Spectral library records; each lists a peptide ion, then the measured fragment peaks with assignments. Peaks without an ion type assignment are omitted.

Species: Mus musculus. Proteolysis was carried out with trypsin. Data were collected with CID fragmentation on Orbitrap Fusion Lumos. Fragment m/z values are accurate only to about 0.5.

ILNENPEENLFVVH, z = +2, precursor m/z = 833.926
1083.7;1.000 (y9)
1197.8;0.320 (y10)
584.4;0.201 (b5)
1084.8;0.198 (y9 isotope)
721.0;0.198 (y12^2+)
824.8;0.183 (precursor-18^2+)
501.4;0.117 (y4)
1149.8;0.113 (b10-17)
567.4;0.104 (b5-17)
1166.8;0.096 (b10)
728.6;0.088 (y6)
470.4;0.087 (b4)
1313.8;0.085 (b11)
354.3;0.084 (y3)
1440.9;0.075 (y12)
1198.8;0.073 (y10 isotope)
857.6;0.071 (y7)
1326.9;0.070 (y11)
1296.8;0.068 (b11-17)
810.6;0.064 (b7)
986.5;0.063 (y8)
939.7;0.063 (b8)
1512.0;0.062 (b13)
792.6;0.050 (b7-18)
Assignment confidence: very strong, 99%

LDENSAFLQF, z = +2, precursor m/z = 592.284
554.4;1.000 (y4)
630.4;0.835 (b6)
777.5;0.660 (b7)
407.3;0.597 (y3)
1018.6;0.560 (b9)
583.1;0.426 (precursor-18^2+)
890.6;0.300 (b8)
625.5;0.195 (y5)
760.4;0.190 (b7-17)
559.4;0.180 (b5)
294.2;0.173 (y2)
612.4;0.153 (b6-18)
555.4;0.151 (y4 isotope)
1019.6;0.135 (b9 isotope)
873.5;0.110 (b8-17)
1001.6;0.109 (b9-17)
631.4;0.105 (b6 isotope)
778.4;0.101 (b7 isotope)
277.2;0.077 (y2-17)
276.2;0.075 (y2-18)
712.5;0.070 (y6)
472.3;0.064 (b4)
759.4;0.063 (b7-18)
408.3;0.061 (y3 isotope)
626.5;0.057 (y5 isotope)
891.6;0.053 (b8 isotope)
389.3;0.051 (y3-18)
560.4;0.044 (b5 isotope)
826.6;0.043 (y7)
Assignment confidence: very strong, 99%

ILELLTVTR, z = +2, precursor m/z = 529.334
520.5;1.000 (precursor-18^2+)
831.6;0.657 (y7)
476.4;0.432 (y4)
473.0;0.311 (y8^2+)
589.5;0.254 (y5)
582.4;0.241 (b5)
469.4;0.226 (b4)
227.3;0.225 (b2)
702.5;0.204 (y6)
375.3;0.149 (y3)
199.2;0.142 (a2)
356.3;0.119 (b3)
175.2;0.112 (y1)
276.3;0.101 (y2)
832.6;0.100 (y7 isotope)
458.3;0.097 (y4-18)
683.5;0.096 (b6)
764.6;0.078 (b7-18)
441.3;0.070 (a4)
358.3;0.069 (y3-17)
416.3;0.065 (y7^2+)
Assignment confidence: very strong, 99%

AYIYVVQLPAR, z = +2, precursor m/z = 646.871
637.8;1.000 (precursor-18^2+)
950.7;0.788 (b8)
683.5;0.604 (y6)
343.3;0.558 (y3)
456.4;0.493 (y4)
945.7;0.446 (y8)
837.6;0.439 (b7)
709.5;0.360 (b6)
584.6;0.348 (y5)
530.1;0.300 (y9^2+)
782.7;0.228 (y7)
326.3;0.183 (y3-17)
Assignment confidence: very strong, 99%